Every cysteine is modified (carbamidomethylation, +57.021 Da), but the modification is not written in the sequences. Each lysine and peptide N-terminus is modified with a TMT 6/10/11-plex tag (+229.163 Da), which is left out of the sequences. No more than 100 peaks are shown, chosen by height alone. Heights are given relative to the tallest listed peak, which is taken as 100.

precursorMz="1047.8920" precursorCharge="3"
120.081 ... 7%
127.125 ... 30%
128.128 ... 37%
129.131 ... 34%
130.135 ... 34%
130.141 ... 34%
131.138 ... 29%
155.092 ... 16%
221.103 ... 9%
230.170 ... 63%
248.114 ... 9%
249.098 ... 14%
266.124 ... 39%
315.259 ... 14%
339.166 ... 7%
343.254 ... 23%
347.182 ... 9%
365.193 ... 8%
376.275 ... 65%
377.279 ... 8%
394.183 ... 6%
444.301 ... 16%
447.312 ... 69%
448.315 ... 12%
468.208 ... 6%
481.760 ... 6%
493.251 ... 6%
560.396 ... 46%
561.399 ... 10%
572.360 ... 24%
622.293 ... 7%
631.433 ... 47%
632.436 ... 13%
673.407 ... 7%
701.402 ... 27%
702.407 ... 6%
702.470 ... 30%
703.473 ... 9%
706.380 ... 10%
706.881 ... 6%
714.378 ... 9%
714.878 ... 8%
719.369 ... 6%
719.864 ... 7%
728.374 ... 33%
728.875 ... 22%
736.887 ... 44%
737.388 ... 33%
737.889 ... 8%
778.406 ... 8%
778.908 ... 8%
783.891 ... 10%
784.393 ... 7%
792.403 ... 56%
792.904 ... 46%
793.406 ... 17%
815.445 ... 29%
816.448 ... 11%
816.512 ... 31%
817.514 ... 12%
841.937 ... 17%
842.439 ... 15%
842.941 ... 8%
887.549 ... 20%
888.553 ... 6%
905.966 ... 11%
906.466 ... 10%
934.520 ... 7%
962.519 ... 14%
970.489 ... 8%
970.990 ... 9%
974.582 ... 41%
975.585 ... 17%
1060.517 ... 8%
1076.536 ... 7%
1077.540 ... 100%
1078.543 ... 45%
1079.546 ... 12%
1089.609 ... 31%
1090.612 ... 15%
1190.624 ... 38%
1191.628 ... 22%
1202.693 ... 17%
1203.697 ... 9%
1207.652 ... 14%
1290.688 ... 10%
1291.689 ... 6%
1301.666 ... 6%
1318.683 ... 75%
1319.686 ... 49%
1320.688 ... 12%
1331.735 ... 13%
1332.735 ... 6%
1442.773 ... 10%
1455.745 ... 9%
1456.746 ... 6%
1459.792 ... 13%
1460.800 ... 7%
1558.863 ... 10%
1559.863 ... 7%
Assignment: LTQENFDLQHQVQELDSANAALAK
Conf.: 99%
Modifications: only the fixed ones
Precursor error: +1.1 ppm
Explained intensity: 88%
Backbone bonds with an ion: 23 of 23
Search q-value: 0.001
Protein match: Paramyosin (A0A286QYA2)
Order taken from the database: none
Explained peaks: 120.081 Imm-F, 127.125 tag reporter, 128.128 tag reporter, 129.131 tag reporter, 130.135 tag reporter, 130.141 tag reporter, 131.138 tag reporter, 230.170 intact tag, 266.124 int. QH, 315.259 a1, 343.254 b1, 365.193 int. HQV, 376.275 y1, 377.279 y1 isotope, 394.183 int. QHQ, 444.301 b2, 447.312 y2, 448.315 y2 isotope, 493.251 int. QHQV, 560.396 y3, 561.399 y3 isotope, 572.360 b3, 631.433 y4, 632.436 y4 isotope, 673.407 a4, 701.402 b4, 702.407 b4 isotope, 702.470 y5, 703.473 y5 isotope, 719.369 b10-H2O++, 719.864 b10-NH3++, 728.374 b10++, 728.875 b10++ isotope, 783.891 b11-NH3++, 784.393 b11-NH3++ isotope, 792.403 b11++, 792.904 b11++ isotope, 793.406 b11++ 2nd isotope, 815.445 b5, 816.448 b5 isotope, 816.512 y6, 817.514 y6 isotope, 841.937 b12++, 842.439 b12++ isotope, 842.941 b12++ 2nd isotope, 887.549 y7, 888.553 y7 isotope, 905.966 b13++, 906.466 b13++ isotope, 934.520 a6, 962.519 b6, 970.489 b14++, 970.990 b14++ isotope, 974.582 y8, 975.585 y8 isotope, 1060.517 b7-NH3, 1077.540 b7, 1078.543 b7 isotope, 1079.546 b7 2nd isotope, 1089.609 y9, 1090.612 y9 isotope, 1190.624 b8, 1191.628 b8 isotope, 1202.693 y10, 1203.697 y10 isotope, 1290.688 a9, 1291.689 a9 isotope, 1301.666 b9-NH3, 1318.683 b9, 1319.686 b9 isotope, 1320.688 b9 2nd isotope, 1331.735 y11, 1332.735 y11 isotope, 1442.773 y12-NH3, 1455.745 b10, 1456.746 b10 isotope, 1459.792 y12, 1460.800 y12 isotope, 1558.863 y13, 1559.863 y13 isotope

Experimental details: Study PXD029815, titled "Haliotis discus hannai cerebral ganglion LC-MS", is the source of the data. Taxon: Haliotis discus hannai. Conditions of this sample: run type: fraction series; material: cerebral ganglion; time of day: 00:00 (group D) and 12:00 (group L) mixed in TMT set. The digest was prepared with trypsin. Spectra were acquired by HCD fragmentation; the instrument was LTQ FT.